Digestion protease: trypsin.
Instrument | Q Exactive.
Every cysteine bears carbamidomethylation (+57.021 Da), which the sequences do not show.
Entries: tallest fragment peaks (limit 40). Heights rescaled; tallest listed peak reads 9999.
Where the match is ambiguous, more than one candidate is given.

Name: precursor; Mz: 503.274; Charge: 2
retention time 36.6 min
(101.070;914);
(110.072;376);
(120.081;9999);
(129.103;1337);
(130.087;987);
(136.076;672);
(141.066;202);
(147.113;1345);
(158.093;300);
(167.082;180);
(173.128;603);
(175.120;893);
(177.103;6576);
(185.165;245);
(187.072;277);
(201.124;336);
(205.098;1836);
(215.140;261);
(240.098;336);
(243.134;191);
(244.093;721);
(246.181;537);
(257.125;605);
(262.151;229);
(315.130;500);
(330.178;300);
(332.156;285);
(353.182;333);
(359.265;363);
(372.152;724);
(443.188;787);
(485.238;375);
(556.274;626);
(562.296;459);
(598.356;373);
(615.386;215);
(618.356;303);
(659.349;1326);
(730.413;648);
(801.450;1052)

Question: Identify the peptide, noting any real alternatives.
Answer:
#1 GFADQQLVK (almost certain, 99%)

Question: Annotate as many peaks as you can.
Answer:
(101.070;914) Q immonium;
(110.072;376) ?;
(120.081;9999) F immonium;
(129.103;1337) y1-H2O;
(130.087;987) y1-NH3;
(136.076;672) ?;
(141.066;202) ?;
(147.113;1345) y1;
(158.093;300) ?;
(167.082;180) ?;
(173.128;603) ?;
(175.120;893) ?;
(177.103;6576) a2;
(185.165;245) ?;
(187.072;277) int AD;
(201.124;336) ?;
(205.098;1836) b2;
(215.140;261) ?;
(240.098;336) ?;
(243.134;191) ?;
(244.093;721) int DQ;
(246.181;537) y2;
(257.125;605) int QQ;
(262.151;229) ?;
(315.130;500) int ADQ;
(330.178;300) ?;
(332.156;285) ?;
(353.182;333) ?;
(359.265;363) y3;
(372.152;724) int DQQ;
(443.188;787) int ADQQ;
(485.238;375) int DQQL;
(556.274;626) ?;
(562.296;459) ?;
(598.356;373) y5-NH3;
(615.386;215) y5;
(618.356;303) ?;
(659.349;1326) ?;
(730.413;648) y6;
(801.450;1052) y7

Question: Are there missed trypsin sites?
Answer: The peptide contains none.

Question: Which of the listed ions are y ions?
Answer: y1, y2, y3, y5, y6 and y7.

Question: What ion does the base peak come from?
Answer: mz=120.081; ion=F immonium; description=the immonium ion of phenylalanine

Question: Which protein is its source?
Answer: Aspartyl/glutamyl-tRNA(Asn/Gln) amidotransferase, B subunit (HMPREF9195_00576, A0AA87NNK9, Treponema medium), residues 450 to 458.